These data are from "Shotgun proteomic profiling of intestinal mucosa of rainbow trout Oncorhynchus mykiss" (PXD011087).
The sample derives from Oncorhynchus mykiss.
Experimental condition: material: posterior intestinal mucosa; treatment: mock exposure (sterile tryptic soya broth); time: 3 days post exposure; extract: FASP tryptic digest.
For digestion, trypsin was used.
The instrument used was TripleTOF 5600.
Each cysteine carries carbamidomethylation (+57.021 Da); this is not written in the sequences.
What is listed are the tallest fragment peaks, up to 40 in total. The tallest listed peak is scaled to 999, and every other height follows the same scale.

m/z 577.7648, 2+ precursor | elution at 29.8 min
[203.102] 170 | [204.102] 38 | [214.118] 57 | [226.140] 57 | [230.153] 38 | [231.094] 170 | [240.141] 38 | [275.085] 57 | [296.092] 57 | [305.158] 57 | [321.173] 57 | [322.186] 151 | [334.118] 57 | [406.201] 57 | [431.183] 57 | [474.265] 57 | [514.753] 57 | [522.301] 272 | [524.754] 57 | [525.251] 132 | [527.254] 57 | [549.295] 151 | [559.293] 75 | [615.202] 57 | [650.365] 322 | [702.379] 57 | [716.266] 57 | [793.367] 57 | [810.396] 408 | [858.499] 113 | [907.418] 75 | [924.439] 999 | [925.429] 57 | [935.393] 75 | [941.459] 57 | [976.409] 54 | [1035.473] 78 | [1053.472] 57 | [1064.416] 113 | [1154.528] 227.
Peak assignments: {"a2": 203.102, "b2": 231.094, "y2-17": 305.158, "y2": 322.186, "y4": 522.301, "y5": 650.365, "b6-18": 716.266, "y6-17": 793.367, "y6": 810.396, "y7-17": 907.418, "y7": 924.439, "y8-18": 1035.473, "y8": 1053.472, "precursor": 1154.528}
Match: TENCQTVFR
P(correct): 0.99
Other possibilities: nothing close
Mods: only the fixed ones
Calculated monoisotopic mass: 1153.5186 Da
Precursor mass error: -3.1 ppm
Explained intensity: 64%
Order not shown by the fragments: T6-V7, F8-R9